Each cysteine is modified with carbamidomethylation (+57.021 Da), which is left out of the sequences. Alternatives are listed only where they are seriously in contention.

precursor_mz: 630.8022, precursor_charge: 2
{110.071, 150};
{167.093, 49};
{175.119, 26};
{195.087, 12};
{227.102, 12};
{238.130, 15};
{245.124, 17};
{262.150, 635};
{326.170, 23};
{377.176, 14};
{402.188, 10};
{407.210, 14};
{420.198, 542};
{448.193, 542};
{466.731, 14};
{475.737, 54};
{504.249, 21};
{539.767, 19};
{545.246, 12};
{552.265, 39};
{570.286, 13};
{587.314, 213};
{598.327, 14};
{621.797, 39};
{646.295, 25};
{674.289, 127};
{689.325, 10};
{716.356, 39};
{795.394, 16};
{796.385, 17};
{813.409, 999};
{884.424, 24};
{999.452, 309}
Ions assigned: {"y1 +R": 175.119, "y2 +S": 262.150, "y3 +D": 377.176, "y5 +PL": 587.314, "y6 +E": 716.356, "y7 +P": 813.409, "y7++": 407.210, "y8++ +H": 475.737, "y9++ +G": 504.249, "y10++ +A": 539.767, "b5": 448.193, "b6 +P": 545.246, "b7 +E": 674.289, "b9 +PL": 884.424, "b10 +D": 999.452, "y2-NH3": 245.124, "y5-NH3": 570.286, "y7-H2O": 795.394, "y7-NH3": 796.385, "y8-H2O++": 466.731, "a5": 420.198, "a7": 646.295, "precursor-H2O++": 621.797, "int GH-CO": 167.093, "int GH": 195.087, "int PE": 227.102, "int PLD": 326.170, "int PEPLD": 552.265, "imm H": 110.071}
Interpretation: (-17.03)-QAAGHPEPLDSR
Est. probability: 0.99
Alternatives: none found
Mods: cyclisation to pyroglutamate on the N-terminus
Precursor error: +0.3 ppm
Explained intensity: 99%
Bonds covered: 9 of 11
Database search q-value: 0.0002
Observed mass: 1259.590 Da
Order taken from the database: Q1-A2, P8-L9

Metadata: The sample: run type: standard; material: synthetic tryptic peptide pool. The spectra come from Orbitrap Fusion ETD, and fragmentation was by HCD. Origin: chemical peptide synthesis.